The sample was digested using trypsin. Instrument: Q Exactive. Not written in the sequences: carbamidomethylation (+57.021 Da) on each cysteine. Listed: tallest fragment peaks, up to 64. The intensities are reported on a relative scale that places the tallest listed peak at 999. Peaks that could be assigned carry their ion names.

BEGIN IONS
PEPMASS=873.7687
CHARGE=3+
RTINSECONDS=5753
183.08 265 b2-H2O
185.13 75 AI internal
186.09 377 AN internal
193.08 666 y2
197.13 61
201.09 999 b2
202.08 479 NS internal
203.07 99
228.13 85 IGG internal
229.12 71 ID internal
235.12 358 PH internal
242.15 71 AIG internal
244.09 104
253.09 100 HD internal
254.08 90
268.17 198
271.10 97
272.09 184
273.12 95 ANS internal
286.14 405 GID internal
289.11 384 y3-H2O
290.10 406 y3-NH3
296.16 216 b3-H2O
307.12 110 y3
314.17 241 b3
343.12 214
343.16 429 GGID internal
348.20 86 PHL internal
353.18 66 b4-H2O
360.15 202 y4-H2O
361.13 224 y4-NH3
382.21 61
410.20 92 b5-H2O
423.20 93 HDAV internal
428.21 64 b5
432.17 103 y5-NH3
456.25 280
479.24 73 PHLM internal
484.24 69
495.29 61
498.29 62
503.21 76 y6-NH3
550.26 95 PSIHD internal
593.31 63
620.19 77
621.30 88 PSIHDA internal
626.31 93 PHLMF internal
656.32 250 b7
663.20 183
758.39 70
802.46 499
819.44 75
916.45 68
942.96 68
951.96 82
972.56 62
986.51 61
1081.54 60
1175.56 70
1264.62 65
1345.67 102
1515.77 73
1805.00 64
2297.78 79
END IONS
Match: EAIGGIDPHLMFPSIHDAVVAAANSS (fairly high, 90%)
Modifications: none | Formula: C115H179N31O37S | Intensity explained: 69% | Bonds covered: 6 of 25 | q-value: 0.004 | Neutral mass: 2618.284 Da